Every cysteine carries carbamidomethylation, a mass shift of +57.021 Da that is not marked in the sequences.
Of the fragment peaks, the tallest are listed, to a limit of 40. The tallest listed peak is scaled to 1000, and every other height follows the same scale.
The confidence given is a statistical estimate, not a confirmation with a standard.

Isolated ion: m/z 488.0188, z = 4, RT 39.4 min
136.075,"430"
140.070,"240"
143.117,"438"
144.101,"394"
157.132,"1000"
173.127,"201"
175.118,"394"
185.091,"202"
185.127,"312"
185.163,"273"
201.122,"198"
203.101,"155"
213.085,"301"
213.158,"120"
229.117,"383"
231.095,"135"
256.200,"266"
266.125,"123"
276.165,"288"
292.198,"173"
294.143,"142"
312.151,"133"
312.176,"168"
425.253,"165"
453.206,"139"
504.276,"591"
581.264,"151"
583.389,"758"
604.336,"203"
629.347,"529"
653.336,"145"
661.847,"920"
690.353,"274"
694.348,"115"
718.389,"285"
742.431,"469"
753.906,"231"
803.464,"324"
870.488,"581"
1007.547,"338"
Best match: ETVLAIDSIHQLGFIHR
Confidence: almost certain, 99%
Lower-ranked matches: none in contention
Backbone bonds with an ion: 11 of 16
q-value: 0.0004
Organism: Homo sapiens
Termini: one end was not made by the enzyme
Fragment matches: y(1) 175.118; y(2) 312.176; y(5) 629.347; y(6) 742.431; y(7) 870.488; y(8) 1007.547; y(8)^2 504.276; y(10)^2 604.336; y(11)^2 661.847; y(12)^2 718.389; y(13)^2 753.906; b(2) 231.095; y(11)-17^2 653.336; b(2)-18 213.085; b(3)-18 312.151; a(2) 203.101; int(LA-28) 157.132; int(TV-28) 173.127; int(LA) 185.127; int(VL-28) 185.163; int(TV) 201.122; int(VL) 213.158; int(ID) 229.117; int(HQ) 266.125; int(DSIH) 453.206

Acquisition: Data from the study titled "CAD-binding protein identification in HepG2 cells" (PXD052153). The sample originates from Homo sapiens. The peptides come from proteins digested with trypsin. Acquired on Q Exactive with HCD.